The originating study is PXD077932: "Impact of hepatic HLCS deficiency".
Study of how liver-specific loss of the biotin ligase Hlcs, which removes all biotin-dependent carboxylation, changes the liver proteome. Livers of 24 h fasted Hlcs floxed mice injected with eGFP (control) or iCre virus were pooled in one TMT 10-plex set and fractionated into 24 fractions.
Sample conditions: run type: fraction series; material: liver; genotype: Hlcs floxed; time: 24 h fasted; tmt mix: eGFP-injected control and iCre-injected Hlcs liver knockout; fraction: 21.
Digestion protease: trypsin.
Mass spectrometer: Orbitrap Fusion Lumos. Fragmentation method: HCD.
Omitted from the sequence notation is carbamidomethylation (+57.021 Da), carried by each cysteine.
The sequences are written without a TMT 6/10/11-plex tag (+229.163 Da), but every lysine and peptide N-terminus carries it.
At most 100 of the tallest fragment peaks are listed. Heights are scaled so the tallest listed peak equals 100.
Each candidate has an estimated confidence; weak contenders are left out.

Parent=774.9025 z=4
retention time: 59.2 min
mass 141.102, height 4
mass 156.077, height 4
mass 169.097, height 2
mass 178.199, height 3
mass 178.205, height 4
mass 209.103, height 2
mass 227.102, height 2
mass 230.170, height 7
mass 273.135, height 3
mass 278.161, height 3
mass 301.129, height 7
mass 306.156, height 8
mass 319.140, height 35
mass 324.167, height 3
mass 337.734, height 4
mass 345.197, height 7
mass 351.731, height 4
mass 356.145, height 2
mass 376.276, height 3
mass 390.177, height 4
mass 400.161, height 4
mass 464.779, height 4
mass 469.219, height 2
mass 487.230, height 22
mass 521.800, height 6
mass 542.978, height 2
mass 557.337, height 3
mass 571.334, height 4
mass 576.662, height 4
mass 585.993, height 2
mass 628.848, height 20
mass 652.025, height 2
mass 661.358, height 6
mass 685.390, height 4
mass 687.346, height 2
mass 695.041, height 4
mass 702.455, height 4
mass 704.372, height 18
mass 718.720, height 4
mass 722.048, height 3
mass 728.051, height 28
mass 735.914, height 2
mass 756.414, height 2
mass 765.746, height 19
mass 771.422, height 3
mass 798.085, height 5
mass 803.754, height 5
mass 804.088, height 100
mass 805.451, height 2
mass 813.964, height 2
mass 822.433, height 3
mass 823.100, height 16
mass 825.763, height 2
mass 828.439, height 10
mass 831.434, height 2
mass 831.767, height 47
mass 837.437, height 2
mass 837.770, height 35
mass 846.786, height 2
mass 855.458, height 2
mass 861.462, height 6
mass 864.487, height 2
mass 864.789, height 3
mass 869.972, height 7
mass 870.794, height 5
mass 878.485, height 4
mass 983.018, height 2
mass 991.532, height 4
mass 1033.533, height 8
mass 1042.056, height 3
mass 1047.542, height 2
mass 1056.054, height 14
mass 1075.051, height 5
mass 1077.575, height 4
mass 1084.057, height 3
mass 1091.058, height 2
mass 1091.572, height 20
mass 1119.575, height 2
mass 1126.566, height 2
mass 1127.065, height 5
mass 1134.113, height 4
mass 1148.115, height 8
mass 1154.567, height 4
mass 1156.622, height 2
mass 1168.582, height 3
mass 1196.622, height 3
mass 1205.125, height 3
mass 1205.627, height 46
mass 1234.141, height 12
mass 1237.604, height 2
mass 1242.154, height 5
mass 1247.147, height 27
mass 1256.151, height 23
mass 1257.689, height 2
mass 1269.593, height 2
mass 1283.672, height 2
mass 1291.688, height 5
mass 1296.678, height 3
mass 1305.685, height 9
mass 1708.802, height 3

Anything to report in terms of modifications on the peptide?
The answer is no.

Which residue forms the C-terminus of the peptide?
Tyrosine (Y)

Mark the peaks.
319.14  y2 +HY
390.18  y3 +A
487.23  y4 +P
687.35  y6 +TV
345.20  b1 +D
702.46  b2 +K
351.73  b2^2
464.78  b4^2 +PE
521.80  b5^2 +N
571.33  b6^2 +V
628.85  b7^2 +D
685.39  b8^2 +I
735.91  b9^2 +T
813.96  b10^2 +R
542.98  b10^3
878.49  b11^2 +E
585.99  b11^3
991.53  b13^2 +PE
661.36  b13^3
1056.05  b14^2 +E
704.37  b14^3
1091.57  b15^2 +A
728.05  b15^3
1148.12  b16^2 +L
765.75  b16^3
1205.63  b17^2 +D
804.09  b17^3
1256.15  b18^2 +T
837.77  b18^3
1305.69  b19^2 +V
870.79  b19^3
301.13  y2-H2O
469.22  y4-H2O
805.45  b10-NH3^2
869.97  b11-NH3^2
983.02  b13-NH3^2
1047.54  b14-NH3^2
1196.62  b17-H2O^2
1247.15  b18-H2O^2
1296.68  b19-H2O^2
141.10  internal-PA-CO
169.10  internal-PA
209.10  internal-AH
227.10  internal-PE
306.16  internal-PAH
356.15  internal-EPE
230.17  whole tag

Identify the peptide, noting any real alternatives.
* DKPENVDITREPEEALDTVPAHY (99%)

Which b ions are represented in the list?
b1, b2, b4, b5, b6, b7, b8, b9, b10, b11, b13, b14, b15, b16, b17, b18 and b19.